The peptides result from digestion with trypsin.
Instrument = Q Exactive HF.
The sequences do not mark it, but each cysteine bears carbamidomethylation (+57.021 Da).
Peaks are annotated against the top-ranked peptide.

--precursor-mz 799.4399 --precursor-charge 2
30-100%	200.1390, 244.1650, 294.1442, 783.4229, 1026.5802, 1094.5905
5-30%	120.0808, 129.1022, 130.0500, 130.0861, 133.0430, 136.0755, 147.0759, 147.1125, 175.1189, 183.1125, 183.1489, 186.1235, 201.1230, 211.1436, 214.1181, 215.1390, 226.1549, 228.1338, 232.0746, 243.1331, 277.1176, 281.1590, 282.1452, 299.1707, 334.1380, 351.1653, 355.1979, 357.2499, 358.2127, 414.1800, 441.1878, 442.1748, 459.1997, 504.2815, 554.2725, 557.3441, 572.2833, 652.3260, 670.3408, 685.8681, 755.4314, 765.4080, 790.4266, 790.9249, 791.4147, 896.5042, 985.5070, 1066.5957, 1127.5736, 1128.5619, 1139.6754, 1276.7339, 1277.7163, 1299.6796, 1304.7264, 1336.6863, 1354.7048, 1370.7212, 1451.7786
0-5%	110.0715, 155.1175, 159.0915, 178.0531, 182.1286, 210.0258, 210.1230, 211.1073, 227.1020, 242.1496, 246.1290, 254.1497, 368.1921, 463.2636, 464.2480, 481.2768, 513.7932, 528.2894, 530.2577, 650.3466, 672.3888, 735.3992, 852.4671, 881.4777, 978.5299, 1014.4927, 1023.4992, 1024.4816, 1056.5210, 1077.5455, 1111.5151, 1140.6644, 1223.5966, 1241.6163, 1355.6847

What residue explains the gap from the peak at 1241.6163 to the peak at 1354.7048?
The spacing of 113.0885 matches leucine or isoleucine (L/I), whose residue mass is 113.0841.

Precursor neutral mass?
Result 1596.865 Da; calc: (m/z − 1.00728) × 2.

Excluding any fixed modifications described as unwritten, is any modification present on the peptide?
Modifications to report: none.

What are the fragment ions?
{"y1-H2O+": 129.1022, "y1-NH3+": 130.0861, "immonium C(cam)": 133.0430, "y1+": 147.1125, "a2+": 200.1390, "b2-H2O+": 210.1230, "b2-NH3+": 211.1073, "y2-H2O+": 226.1549, "b2+": 228.1338, "y2+": 244.1650, "b3-H2O+": 281.1590, "b3-NH3+": 282.1452, "b3+": 299.1707, "int PEK": 355.1979, "y3+": 357.2499, "b4-H2O+": 441.1878, "b4-NH3+": 442.1748, "b4+": 459.1997, "y9++": 513.7932, "b5-H2O+": 554.2725, "b5+": 572.2833, "y11++": 650.3466, "int PEKDSL": 670.3408, "y6+": 672.3888, "y12++": 685.8681, "y13++": 735.3992, "p-H2O++": 790.4266, "p-NH3++": 790.9249, "b9-H2O+": 1023.4992, "b9-NH3+": 1024.4816, "y9+": 1026.5802, "b10-NH3+": 1111.5151, "y10+": 1139.6754, "b11-H2O+": 1223.5966, "b11+": 1241.6163, "y11+": 1299.6796, "b12-H2O+": 1336.6863, "b12+": 1354.7048, "y12+": 1370.7212}

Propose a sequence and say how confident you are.
QVACLPEKDSLLPK (near certain, 99%)

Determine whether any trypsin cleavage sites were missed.
Missed cleavages: 1; C-terminal to K8.

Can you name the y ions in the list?
y1, y2, y3, y6, y9, y10, y11, y12 and y13.

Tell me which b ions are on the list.
b2, b3, b4, b5, b11 and b12.

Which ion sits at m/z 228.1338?
The peak at m/z 228.1338 belongs to b2+, i.e. the first 2 residues (QV), charge 1+.